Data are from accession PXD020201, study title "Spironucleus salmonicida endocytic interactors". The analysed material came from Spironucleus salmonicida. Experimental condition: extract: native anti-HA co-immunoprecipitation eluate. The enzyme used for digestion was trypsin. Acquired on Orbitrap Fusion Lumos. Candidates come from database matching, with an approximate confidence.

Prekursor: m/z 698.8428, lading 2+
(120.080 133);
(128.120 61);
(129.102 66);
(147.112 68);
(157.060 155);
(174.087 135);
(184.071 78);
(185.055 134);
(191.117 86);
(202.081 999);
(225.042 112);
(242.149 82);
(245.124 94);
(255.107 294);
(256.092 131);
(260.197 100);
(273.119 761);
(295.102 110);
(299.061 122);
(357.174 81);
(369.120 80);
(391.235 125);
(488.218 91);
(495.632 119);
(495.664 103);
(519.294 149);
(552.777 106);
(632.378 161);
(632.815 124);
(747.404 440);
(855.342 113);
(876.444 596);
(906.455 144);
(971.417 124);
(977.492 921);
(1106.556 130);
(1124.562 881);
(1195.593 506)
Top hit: NSAFTEDIQMLK 99%
Mass error: +0.5 ppm; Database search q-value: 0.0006; Protein match: ABC transporter family protein (SS50377_12811, V6LR69); Location: 149-160
Explained peaks:
147.112,y_1
260.197,y_2
391.235,y_3
519.294,y_4
632.378,y_5
747.404,y_6
876.444,y_7
977.492,y_8
1124.562,y_9
1195.593,y_10
202.081,b_2
273.119,b_3
129.102,y_1-H2O
1106.556,y_9-H2O
632.815,y_11-H2O 2+
184.071,b_2-H2O
185.055,b_2-NH3
255.107,b_3-H2O
256.092,b_3-NH3
174.087,a_2
245.124,a_3
242.149,int. IQ
357.174,int. DIQ
488.218,int. DIQM
120.080,imm(F)